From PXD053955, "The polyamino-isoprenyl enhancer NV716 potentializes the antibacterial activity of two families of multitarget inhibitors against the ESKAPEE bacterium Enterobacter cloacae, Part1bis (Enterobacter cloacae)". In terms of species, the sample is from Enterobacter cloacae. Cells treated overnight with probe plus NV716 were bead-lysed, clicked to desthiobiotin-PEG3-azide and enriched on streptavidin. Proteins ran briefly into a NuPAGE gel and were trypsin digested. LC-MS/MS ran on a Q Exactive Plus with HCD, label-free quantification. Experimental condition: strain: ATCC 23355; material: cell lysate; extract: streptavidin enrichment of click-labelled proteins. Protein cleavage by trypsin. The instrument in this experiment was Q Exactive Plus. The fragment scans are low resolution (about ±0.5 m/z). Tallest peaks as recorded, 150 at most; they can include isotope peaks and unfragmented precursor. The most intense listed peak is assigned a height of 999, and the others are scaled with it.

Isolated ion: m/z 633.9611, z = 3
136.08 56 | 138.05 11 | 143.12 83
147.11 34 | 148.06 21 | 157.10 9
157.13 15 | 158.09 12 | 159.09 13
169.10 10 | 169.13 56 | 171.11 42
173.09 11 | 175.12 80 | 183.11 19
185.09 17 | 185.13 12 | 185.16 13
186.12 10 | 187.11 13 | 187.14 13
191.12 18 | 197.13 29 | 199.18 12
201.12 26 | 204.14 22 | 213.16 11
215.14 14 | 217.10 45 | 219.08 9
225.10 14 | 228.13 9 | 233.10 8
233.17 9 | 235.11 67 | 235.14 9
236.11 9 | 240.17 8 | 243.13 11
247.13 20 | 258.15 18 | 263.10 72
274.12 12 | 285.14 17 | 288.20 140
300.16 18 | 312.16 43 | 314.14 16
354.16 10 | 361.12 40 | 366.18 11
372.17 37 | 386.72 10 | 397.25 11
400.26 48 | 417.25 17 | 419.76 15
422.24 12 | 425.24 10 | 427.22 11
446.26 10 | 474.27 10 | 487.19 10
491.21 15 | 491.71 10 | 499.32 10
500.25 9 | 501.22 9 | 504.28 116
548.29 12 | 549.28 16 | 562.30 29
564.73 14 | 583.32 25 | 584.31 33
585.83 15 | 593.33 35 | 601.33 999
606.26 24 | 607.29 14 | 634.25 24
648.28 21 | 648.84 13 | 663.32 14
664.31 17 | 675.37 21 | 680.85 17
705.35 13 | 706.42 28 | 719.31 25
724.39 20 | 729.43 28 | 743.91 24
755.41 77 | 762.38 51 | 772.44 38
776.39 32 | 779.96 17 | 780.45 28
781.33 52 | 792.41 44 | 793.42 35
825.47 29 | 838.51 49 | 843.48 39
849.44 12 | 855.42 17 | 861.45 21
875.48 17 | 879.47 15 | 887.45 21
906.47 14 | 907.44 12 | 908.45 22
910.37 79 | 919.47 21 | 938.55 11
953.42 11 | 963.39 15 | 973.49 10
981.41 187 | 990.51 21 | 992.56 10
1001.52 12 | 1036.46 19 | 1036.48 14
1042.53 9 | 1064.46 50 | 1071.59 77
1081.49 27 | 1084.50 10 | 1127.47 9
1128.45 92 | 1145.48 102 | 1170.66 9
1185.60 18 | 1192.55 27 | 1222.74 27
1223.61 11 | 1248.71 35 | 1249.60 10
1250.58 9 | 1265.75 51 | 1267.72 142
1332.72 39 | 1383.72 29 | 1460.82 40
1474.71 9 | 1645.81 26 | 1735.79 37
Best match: YALREDGNEPGAWEHR 85% / YALREDGNPEGAWEHR 5%
The peaks leave doubt about the order of one residue pair.
Modifications: none | Precursor mass error: -2.4 ppm | Matched intensity: 39% | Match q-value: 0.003 | Order not fixed by the main ion series: Y1-A2, L3-R4, D6-N8, E9-P10, A12-E14
Interpreted peaks for the leading candidate: 175.12 y1 +R; 312.16 y2 +H; 755.41 y6; 981.41 y8 +EP; 1267.72 y11 +DGN; 235.11 b2 +YA; 504.28 b4 +LR; 919.47 b8; 1145.48 b10 +EP; 601.33 b11++ +G; 217.10 b2-H2O; 1128.45 b10-NH3